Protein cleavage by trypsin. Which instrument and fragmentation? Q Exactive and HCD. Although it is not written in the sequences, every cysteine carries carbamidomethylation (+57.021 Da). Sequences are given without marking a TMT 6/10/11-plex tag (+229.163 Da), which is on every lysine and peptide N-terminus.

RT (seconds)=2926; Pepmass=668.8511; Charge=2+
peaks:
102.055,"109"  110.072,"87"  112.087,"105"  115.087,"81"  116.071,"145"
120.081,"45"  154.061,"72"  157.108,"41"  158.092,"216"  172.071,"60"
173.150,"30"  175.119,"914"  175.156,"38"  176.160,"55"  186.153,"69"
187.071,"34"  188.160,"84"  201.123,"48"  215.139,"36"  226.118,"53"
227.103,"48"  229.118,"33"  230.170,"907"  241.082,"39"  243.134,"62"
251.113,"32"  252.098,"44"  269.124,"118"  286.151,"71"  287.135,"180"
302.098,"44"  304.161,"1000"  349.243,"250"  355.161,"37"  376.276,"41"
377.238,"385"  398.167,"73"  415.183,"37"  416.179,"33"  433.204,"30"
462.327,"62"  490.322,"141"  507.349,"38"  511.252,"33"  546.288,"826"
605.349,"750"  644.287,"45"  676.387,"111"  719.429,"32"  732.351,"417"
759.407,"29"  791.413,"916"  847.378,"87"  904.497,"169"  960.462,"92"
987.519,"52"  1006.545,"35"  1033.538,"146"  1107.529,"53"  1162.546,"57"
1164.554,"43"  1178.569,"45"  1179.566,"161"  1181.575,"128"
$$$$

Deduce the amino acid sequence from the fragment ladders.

Neutral precursor mass: 1335.688 Da, from m/z 668.8511 at charge 2+.

The y series goes from the C-terminus, and its starting value is water plus a proton (19.018):
y1 175.119: +156.101 = R
y2 304.161: +129.042 = E
y3 433.204: +129.043 = E
y4 546.288: +113.084 = L/I
y ion 732.351: +186.063 = tentatively W, or A + D, or E + G, order unknown
y ion 847.378: +115.027 = D
y ion 960.462: +113.084 = L/I
Going from the last y ion to the whole peptide (MH+): 376.23 = F with the terminal +229.16

b series | from N-terminus | start H+ (1.007):
b1 377.238: +376.231 = F with the terminal +229.16
b2 490.322: +113.084 = L/I
b3 605.349: +115.027 = D
b4 676.387: +71.038 = A
b5 791.413: +115.026 = D
b6 904.497: +113.084 = L/I
b7 1033.538: +129.041 = E
Gap from the last b ion to MH+ - H2O: 285.15 = tentatively E + R, or V + W, order unknown

Assigned peptide FLDADLEER, theoretical mass 1335.687 Da. Note that the steps do not separate L from I.

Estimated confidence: 0.99
Peak assignments:
immonium E 102.055
immonium R-NH3 112.087
immonium F 120.081
y1-H2O+ 157.108
y1-NH3+ 158.092
y1+ 175.119
int. DA 187.071
int. LD-CO 201.123
int. LE-CO 215.139
int. LD 229.118
cleaved tag 230.170
int. LE 243.134
y2-H2O+ 286.151
y2-NH3+ 287.135
int. DAD 302.098
y2+ 304.161
a1+ 349.243
b1+ 377.238
y7-H2O++ 415.183
y3-NH3+ 416.179
y3+ 433.204
a2+ 462.327
b2+ 490.322
y4+ 546.288
b3+ 605.349
y5-NH3+ 644.287
b4+ 676.387
y6+ 732.351
b5+ 791.413
y7+ 847.378
b6+ 904.497
y8+ 960.462
b7+ 1033.538